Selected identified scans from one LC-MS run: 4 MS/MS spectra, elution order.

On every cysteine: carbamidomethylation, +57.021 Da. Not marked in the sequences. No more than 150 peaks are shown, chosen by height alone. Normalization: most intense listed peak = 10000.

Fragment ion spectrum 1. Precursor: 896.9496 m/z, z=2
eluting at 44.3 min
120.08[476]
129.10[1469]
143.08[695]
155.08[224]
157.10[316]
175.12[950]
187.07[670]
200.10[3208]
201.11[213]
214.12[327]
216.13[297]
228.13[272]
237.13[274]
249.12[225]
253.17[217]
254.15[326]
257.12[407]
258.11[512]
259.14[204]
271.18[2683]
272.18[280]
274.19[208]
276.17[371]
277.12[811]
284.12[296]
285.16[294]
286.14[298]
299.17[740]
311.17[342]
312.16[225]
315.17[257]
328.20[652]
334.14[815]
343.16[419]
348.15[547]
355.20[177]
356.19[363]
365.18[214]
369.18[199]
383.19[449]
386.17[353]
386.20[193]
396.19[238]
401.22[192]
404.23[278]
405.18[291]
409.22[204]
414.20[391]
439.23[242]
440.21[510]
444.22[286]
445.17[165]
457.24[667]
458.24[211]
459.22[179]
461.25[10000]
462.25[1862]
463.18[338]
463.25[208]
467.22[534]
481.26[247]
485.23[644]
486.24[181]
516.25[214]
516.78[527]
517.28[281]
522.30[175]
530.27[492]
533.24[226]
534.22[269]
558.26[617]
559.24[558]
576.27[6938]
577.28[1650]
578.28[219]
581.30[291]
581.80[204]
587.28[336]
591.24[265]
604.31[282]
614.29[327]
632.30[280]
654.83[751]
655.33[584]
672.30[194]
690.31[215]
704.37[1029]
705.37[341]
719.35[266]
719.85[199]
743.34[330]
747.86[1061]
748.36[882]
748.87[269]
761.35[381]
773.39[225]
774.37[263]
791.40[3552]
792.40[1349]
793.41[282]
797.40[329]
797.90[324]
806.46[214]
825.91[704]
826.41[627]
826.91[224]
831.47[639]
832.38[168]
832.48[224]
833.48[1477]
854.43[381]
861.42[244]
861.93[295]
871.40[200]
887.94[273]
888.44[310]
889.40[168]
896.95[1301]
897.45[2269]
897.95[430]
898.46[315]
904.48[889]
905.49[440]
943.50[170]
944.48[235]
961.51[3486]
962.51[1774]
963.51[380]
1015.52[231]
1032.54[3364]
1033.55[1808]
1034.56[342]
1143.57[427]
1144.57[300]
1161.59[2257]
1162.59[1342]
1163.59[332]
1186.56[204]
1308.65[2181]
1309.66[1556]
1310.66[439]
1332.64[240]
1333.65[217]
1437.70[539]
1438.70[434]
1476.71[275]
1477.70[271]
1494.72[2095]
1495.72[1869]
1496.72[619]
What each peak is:
y_1 +R 175.12
y_2 +T 276.17
y_3 +Q 404.23
y_4 +G 461.25
y_5 +N(deam) 576.27
y_6 +K 704.37
y_7 +S 791.40
y_8 +I 904.48
y_9 +G 961.51
y_9²⁺ 481.26
y_10 +A 1032.54
y_10²⁺ 516.78
y_11 +E 1161.59
y_11²⁺ 581.30
y_12 +F 1308.65
y_12²⁺ 654.83
y_13 +E 1437.70
y_13²⁺ 719.35
y_14 +G 1494.72
y_14²⁺ 747.86
y_15²⁺ +V 797.40
y_16²⁺ +G 825.91
y_17²⁺ +A 861.42
b_2 +AA 143.08
b_3 +G 200.10
b_4 +V 299.17
b_5 +G 356.19
b_6 +E 485.23
b_7 +F 632.30
b_8 +E 761.35
b_9 +A 832.38
b_10 +G 889.40
b_14 1332.64
y_2-NH3 259.14
y_4-NH3 444.22
y_5-H2O 558.26
y_5-NH3 559.24
y_7-H2O 773.39
y_7-NH3 774.37
y_9-H2O 943.50
y_9-NH3 944.48
y_10-NH3 1015.52
y_11-H2O 1143.57
y_14-H2O 1476.71
b_6-H2O 467.22
b_7-H2O 614.29
b_8-H2O 743.34
b_10-H2O 871.40
a_4 271.18
a_5 328.20
a_6 457.24
a_7 604.31
prec-H2O²⁺ 887.94
prec²⁺ 896.95
GV-CO internal 129.10
GV internal 157.10
GE internal 187.07
GVG internal 214.12
SK internal 216.13
AGV internal 228.13
EF-CO internal 249.12
EAG internal 258.11
EF internal 277.12
AGVG internal 285.16
VGE internal 286.14
GEF internal 334.14
GVGE internal 343.16
FEA internal 348.15
FEAG internal 405.18
GEFE internal 463.18
imm(F) 120.08
b_3 isotope 201.11
a_4 isotope 272.18
a_6 isotope 458.24
y_4 isotope 462.25
y_4 2nd isotope 463.25
b_6 isotope 486.24
y_10²⁺ isotope 517.28
y_5 isotope 577.28
y_5 2nd isotope 578.28
y_11²⁺ isotope 581.80
y_12²⁺ isotope 655.33
y_6 isotope 705.37
y_13²⁺ isotope 719.85
y_14²⁺ isotope 748.36
y_14²⁺ 2nd isotope 748.87
y_7 isotope 792.40
y_7 2nd isotope 793.41
y_15²⁺ isotope 797.90
y_16²⁺ isotope 826.41
y_16²⁺ 2nd isotope 826.91
y_17²⁺ isotope 861.93
prec-H2O²⁺ isotope 888.44
prec²⁺ isotope 897.45
prec²⁺ 2nd isotope 897.95
prec²⁺ 3rd isotope 898.46
y_8 isotope 905.49
y_9 isotope 962.51
y_9 2nd isotope 963.51
y_10 isotope 1033.55
y_10 2nd isotope 1034.56
y_11-H2O isotope 1144.57
y_11 isotope 1162.59
y_11 2nd isotope 1163.59
y_12 isotope 1309.66
y_12 2nd isotope 1310.66
b_14 isotope 1333.65
y_13 isotope 1438.70
y_14-H2O isotope 1477.70
y_14 isotope 1495.72
y_14 2nd isotope 1496.72
Possible sequences:
#1 AAGVGEFEAGISKN(deam)GQTR (secure)

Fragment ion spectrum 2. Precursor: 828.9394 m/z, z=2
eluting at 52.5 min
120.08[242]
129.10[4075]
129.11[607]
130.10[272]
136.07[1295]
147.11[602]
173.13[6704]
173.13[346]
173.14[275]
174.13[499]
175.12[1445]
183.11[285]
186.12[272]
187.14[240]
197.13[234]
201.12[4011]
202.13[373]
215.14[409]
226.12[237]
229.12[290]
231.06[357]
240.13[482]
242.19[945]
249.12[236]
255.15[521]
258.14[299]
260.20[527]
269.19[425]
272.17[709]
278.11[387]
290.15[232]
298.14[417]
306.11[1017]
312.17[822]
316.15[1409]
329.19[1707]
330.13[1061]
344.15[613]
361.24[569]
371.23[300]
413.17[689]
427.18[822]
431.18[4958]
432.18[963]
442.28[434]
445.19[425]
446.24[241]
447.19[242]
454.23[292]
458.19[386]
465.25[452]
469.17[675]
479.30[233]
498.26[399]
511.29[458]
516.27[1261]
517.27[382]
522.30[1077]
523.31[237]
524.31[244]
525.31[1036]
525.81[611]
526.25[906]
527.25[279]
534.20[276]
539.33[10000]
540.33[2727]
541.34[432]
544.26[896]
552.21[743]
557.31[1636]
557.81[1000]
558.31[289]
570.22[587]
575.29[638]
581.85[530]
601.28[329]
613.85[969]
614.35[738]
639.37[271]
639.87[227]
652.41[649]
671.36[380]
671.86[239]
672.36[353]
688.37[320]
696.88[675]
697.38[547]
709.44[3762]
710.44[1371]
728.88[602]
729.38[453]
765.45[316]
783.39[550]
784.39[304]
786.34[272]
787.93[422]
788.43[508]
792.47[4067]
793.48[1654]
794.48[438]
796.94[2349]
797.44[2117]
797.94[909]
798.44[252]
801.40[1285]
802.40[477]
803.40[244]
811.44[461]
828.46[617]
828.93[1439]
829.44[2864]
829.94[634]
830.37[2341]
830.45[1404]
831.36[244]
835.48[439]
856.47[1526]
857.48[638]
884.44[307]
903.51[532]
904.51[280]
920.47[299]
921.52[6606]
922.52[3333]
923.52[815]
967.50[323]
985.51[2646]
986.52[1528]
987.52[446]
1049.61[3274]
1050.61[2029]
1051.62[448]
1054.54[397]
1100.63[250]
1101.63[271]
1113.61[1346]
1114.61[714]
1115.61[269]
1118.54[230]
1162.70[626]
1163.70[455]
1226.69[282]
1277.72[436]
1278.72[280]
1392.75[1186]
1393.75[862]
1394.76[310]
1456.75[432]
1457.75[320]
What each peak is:
y_1 +R 175.12
y_2 +P 272.17
y_3 +G 329.19
y_4 +L 442.28
y_5 +P 539.33
y_6 +I 652.41
y_7 +G 709.44
y_8 +M(ox) 856.47
y_9 +E 985.51
y_10 +K 1113.61
y_10²⁺ 557.31
y_11 +L 1226.69
y_11²⁺ 613.85
y_12²⁺ +D 671.36
y_13 +D 1456.75
y_13²⁺ 728.88
b_2 +TV 201.12
b_3 +D 316.15
b_4 +D 431.18
b_5 +L 544.26
b_6 +K 672.36
b_7 +E 801.40
b_10 +M(ox)GI 1118.54
y_2-NH3 255.15
y_3-NH3 312.17
y_5-NH3 522.30
y_8-CH4SO 792.47
y_9-CH4SO 921.52
y_9-H2O 967.50
y_10-CH4SO 1049.61
y_10-CH4SO²⁺ 525.31
y_11-CH4SO 1162.70
y_11-CH4SO²⁺ 581.85
y_12-CH4SO 1277.72
y_12-CH4SO²⁺ 639.37
y_13-CH4SO 1392.75
y_13-CH4SO²⁺ 696.88
b_2-H2O 183.11
b_3-H2O 298.14
b_4-H2O 413.17
b_5-H2O 526.25
b_7-H2O 783.39
b_8-CH4SO 884.44
b_10-CH4SO 1054.54
a_2 173.13
a_5 516.27
prec-CH4SO²⁺ 796.94
prec²⁺ 828.93
DL internal 229.12
DD internal 231.06
KE-H2O internal 240.13
LK internal 242.19
KE internal 258.14
VDD internal 330.13
DDL internal 344.15
LKE internal 371.23
EM(ox)GI internal 447.19
a_2 isotope 174.13
b_2 isotope 202.13
b_4 isotope 432.18
a_5 isotope 517.27
y_5-NH3 isotope 523.31
y_10-CH4SO²⁺ isotope 525.81
b_5-H2O isotope 527.25
y_5 isotope 540.33
y_5 2nd isotope 541.34
y_10²⁺ isotope 557.81
y_10²⁺ 2nd isotope 558.31
y_11²⁺ isotope 614.35
y_12-CH4SO²⁺ isotope 639.87
y_12²⁺ isotope 671.86
y_13-CH4SO²⁺ isotope 697.38
y_7 isotope 710.44
y_13²⁺ isotope 729.38
b_7-H2O isotope 784.39
y_8-CH4SO isotope 793.48
y_8-CH4SO 2nd isotope 794.48
prec-CH4SO²⁺ isotope 797.44
prec-CH4SO²⁺ 2nd isotope 797.94
prec-CH4SO²⁺ 3rd isotope 798.44
b_7 isotope 802.40
b_7 2nd isotope 803.40
prec²⁺ isotope 829.44
prec²⁺ 2nd isotope 829.94
y_8 isotope 857.48
y_9-CH4SO isotope 922.52
y_9-CH4SO 2nd isotope 923.52
y_9 isotope 986.52
y_9 2nd isotope 987.52
y_10-CH4SO isotope 1050.61
y_10-CH4SO 2nd isotope 1051.62
y_10 isotope 1114.61
y_10 2nd isotope 1115.61
y_11-CH4SO isotope 1163.70
y_12-CH4SO isotope 1278.72
y_13-CH4SO isotope 1393.75
y_13-CH4SO 2nd isotope 1394.76
y_13 isotope 1457.75
Possible sequences:
#1 TVDDLKEM(ox)GIPLGPR (secure)

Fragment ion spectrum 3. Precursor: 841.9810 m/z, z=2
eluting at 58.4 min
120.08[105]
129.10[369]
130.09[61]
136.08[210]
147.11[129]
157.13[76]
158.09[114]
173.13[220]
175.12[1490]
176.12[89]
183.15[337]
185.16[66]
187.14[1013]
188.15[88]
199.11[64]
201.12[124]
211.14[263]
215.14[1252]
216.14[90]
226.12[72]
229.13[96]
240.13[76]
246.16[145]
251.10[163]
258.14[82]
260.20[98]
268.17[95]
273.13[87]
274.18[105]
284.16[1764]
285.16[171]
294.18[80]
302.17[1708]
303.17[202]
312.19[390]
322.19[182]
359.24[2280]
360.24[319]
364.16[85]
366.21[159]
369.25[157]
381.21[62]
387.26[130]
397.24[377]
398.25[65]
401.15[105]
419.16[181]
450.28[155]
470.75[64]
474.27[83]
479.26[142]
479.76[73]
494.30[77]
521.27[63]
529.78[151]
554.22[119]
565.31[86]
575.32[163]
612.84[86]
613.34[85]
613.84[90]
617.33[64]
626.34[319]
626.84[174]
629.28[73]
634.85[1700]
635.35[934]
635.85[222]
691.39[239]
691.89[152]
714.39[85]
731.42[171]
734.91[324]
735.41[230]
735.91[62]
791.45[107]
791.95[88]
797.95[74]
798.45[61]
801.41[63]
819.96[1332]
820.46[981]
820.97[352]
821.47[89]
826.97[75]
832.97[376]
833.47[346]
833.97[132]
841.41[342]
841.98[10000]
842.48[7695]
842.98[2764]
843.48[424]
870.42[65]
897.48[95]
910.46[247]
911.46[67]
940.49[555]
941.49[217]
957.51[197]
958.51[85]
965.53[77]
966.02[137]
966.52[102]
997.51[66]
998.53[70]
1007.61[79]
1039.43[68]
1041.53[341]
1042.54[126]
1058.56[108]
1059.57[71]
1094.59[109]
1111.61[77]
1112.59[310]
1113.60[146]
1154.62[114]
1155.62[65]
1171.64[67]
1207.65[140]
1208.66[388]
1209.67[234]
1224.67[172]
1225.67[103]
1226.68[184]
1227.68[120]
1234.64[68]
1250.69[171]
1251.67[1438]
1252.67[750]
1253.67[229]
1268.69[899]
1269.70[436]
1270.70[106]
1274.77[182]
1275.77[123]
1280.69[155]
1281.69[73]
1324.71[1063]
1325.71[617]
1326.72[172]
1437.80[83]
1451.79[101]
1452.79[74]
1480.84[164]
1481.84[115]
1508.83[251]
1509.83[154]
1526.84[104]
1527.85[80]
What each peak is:
y_1 +R 175.12
y_2 +A 246.16
y_3 +I 359.24
y_4 +D 474.27
y_5 +T 575.32
y_6 +R 731.42
y_8 +PE 957.51
y_8²⁺ 479.26
y_9 +T 1058.56
y_9²⁺ 529.78
y_10 +I 1171.64
y_11 +P 1268.69
y_11²⁺ 634.85
y_12²⁺ +I 691.39
y_13²⁺ +S 734.91
y_14²⁺ +L 791.45
b_2 +TL 215.14
b_3 +S 302.17
b_12 1324.71
b_13 +I 1437.80
b_14 +A 1508.83
y_1-NH3 158.09
y_2-NH3 229.13
y_6-NH3 714.39
y_8-NH3 940.49
y_8-NH3²⁺ 470.75
y_9-NH3 1041.53
y_9-NH3²⁺ 521.27
y_10-NH3 1154.62
y_11-H2O 1250.69
y_11-NH3 1251.67
y_11-NH3²⁺ 626.34
y_13-NH3 1451.79
b_3-H2O 284.16
b_4-H2O 397.24
b_5-H2O 494.30
a_2 187.14
a_3 274.18
a_14 1480.84
prec-H2O²⁺ 832.97
prec²⁺ 841.98
LS-CO internal 173.13
IP-CO internal 183.15
TP internal 199.11
LS internal 201.12
IP internal 211.14
PIT-H2O internal 294.18
PIT internal 312.19
y_1 isotope 176.12
a_2 isotope 188.15
b_2 isotope 216.14
b_3-H2O isotope 285.16
b_3 isotope 303.17
y_3 isotope 360.24
b_4-H2O isotope 398.25
y_8²⁺ isotope 479.76
y_11-NH3²⁺ isotope 626.84
y_11²⁺ isotope 635.35
y_11²⁺ 2nd isotope 635.85
y_12²⁺ isotope 691.89
y_13²⁺ isotope 735.41
y_13²⁺ 2nd isotope 735.91
y_14²⁺ isotope 791.95
prec-H2O²⁺ isotope 833.47
prec-H2O²⁺ 2nd isotope 833.97
prec²⁺ isotope 842.48
prec²⁺ 2nd isotope 842.98
prec²⁺ 3rd isotope 843.48
y_8-NH3 isotope 941.49
y_8 isotope 958.51
y_9-NH3 isotope 1042.54
y_9 isotope 1059.57
y_10-NH3 isotope 1155.62
y_11-NH3 isotope 1252.67
y_11-NH3 2nd isotope 1253.67
y_11 isotope 1269.70
y_11 2nd isotope 1270.70
b_12 isotope 1325.71
b_12 2nd isotope 1326.72
y_13-NH3 isotope 1452.79
a_14 isotope 1481.84
b_14 isotope 1509.83
Possible sequences:
#1 TLSIPITPERTDIAR (secure)

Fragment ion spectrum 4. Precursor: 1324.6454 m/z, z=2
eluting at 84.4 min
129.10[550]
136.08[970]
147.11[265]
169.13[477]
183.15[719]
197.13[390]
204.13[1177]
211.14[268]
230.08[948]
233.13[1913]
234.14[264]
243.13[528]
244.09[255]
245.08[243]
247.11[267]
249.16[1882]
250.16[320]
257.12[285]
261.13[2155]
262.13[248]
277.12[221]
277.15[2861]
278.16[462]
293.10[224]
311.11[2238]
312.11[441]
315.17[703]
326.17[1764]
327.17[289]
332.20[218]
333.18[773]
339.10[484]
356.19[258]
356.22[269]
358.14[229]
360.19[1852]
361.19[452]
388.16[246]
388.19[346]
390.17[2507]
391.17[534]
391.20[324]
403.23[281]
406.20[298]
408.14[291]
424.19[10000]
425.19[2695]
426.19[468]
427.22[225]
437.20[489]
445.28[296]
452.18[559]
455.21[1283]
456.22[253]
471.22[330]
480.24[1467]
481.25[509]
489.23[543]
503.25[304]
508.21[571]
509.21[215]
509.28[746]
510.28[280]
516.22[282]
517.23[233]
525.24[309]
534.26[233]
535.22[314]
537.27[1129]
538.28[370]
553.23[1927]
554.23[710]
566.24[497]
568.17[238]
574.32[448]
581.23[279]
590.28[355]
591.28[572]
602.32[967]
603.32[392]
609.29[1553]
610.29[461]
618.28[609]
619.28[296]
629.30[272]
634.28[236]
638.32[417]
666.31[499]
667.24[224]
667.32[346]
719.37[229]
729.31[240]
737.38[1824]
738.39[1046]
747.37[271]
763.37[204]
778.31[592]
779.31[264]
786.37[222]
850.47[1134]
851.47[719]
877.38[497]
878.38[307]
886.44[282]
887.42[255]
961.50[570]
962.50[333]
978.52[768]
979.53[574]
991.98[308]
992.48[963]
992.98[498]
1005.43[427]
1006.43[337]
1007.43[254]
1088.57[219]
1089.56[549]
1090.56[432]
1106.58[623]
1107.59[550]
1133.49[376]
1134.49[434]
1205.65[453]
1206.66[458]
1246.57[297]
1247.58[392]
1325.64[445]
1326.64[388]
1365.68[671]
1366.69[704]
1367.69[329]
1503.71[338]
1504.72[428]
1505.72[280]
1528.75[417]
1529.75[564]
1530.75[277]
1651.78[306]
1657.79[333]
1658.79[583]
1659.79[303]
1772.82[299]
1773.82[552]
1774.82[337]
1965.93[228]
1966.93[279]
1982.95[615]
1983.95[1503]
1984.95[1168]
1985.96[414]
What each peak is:
y_1 +K 147.11
y_2 +G 204.13
y_3 +E 333.18
y_4 +F 480.24
y_5 +E 609.29
y_6 +K 737.38
y_7 +L 850.47
y_8 +Q 978.52
y_9 +Q 1106.58
y_10 +V 1205.65
y_11 +C 1365.68
y_12 +Y 1528.75
y_13 +E 1657.79
y_14 +D 1772.82
y_16 +PI 1982.95
y_16²⁺ 991.98
b_2 +IY 277.15
b_3 +M(ox) 424.19
b_4 +I 537.27
b_5 +E 666.31
b_6 +P 763.37
y_1-H2O 129.10
y_3-H2O 315.17
y_5-H2O 591.28
y_6-H2O 719.37
y_8-NH3 961.50
y_9-H2O 1088.57
y_9-NH3 1089.56
y_16-NH3 1965.93
b_3-CH4SO 360.19
b_5-CH4SO 602.32
a_2 249.16
a_4 509.28
a_5 638.32
PI-CO internal 183.15
PI internal 211.14
M(ox)I-CO internal 233.13
IE internal 243.13
DE internal 245.08
QQ internal 257.12
M(ox)I internal 261.13
EF internal 277.12
YM(ox) internal 311.11
PID internal 326.17
VQQ internal 356.19
CVQ internal 388.16
M(ox)IE internal 390.17
DEY internal 408.14
EPID internal 455.21
CVQQ internal 516.22
KEFE internal 534.26
YM(ox)IE internal 553.23
DEYC internal 568.17
PIDEY internal 618.28
PIDEYC internal 778.31
imm(Y) 136.08
M(ox)I-CO internal isotope 234.14
a_2 isotope 250.16
M(ox)I internal isotope 262.13
b_2 isotope 278.16
YM(ox) internal isotope 312.11
PID internal isotope 327.17
b_3-CH4SO isotope 361.19
M(ox)IE internal isotope 391.17
b_3 isotope 425.19
EPID internal isotope 456.22
y_4 isotope 481.25
a_4 isotope 510.28
b_4 isotope 538.28
YM(ox)IE internal isotope 554.23
b_5-CH4SO isotope 603.32
y_5 isotope 610.29
PIDEY internal isotope 619.28
b_5 isotope 667.32
y_6 isotope 738.39
PIDEYC internal isotope 779.31
y_7 isotope 851.47
y_8-NH3 isotope 962.50
y_8 isotope 979.53
y_9-NH3 isotope 1090.56
y_9 isotope 1107.59
y_10 isotope 1206.66
y_11 isotope 1366.69
y_11 2nd isotope 1367.69
y_12 isotope 1529.75
y_12 2nd isotope 1530.75
y_13 isotope 1658.79
y_13 2nd isotope 1659.79
y_14 isotope 1773.82
y_14 2nd isotope 1774.82
y_16-NH3 isotope 1966.93
Possible sequences:
#1 IYM(ox)IEPIDEYCVQQLKEFEGK (secure)

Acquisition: This one is from Homo sapiens. Experimental condition: clinical group: histologically normal; time: fetal; material: liver; extract: basic reversed-phase peptide fractionation; method: basic reversed-phase fractionation, LTQ Orbitrap Elite; fraction: 34. Dissociation method: HCD.